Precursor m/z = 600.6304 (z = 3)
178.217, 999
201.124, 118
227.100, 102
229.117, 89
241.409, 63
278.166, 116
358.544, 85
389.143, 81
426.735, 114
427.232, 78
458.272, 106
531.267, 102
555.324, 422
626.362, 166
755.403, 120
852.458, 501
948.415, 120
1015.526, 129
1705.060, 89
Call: VEC(cam)GPK(gg)YPEAPPSVR (99%)
Modified residues: carbamidomethylation on C3 and a diglycine remnant of ubiquitin on K6
Formula: C78H122N22O25S
Backbone bonds with an ion: 8 of 14
From protein: Ubiquitin-conjugating enzyme E2 variant 2 (UBE2V2, Q15819)
Position in protein: 67-81
Organism: Homo sapiens
Precursor neutral mass: 1798.869 Da
Order not shown by the fragments: V1-E2, G4-K6, P12-R15
Ions assigned:
m/z 458.272: y4
m/z 555.324: y5 +P
m/z 278.166: y5(2+)
m/z 626.362: y6 +A
m/z 755.403: y7 +E
m/z 852.458: y8 +P
m/z 426.735: y8(2+)
m/z 1015.526: y9 +Y
m/z 229.117: b2 +VE
m/z 389.143: b3 +C(cam)
m/z 948.415: b7
m/z 201.124: a2

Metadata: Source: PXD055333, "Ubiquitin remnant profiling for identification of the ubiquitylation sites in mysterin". The sample is from Homo sapiens. Sample details: strain: HEK293T; material: cells; genotype: mysterin ATPase mutant (K2426A/K2775A) overexpression; extract: K-ε-GG ubiquitin remnant peptide enrichment. Protein cleavage by trypsin. The instrument was Orbitrap Fusion Lumos, and the fragmentation method was HCD.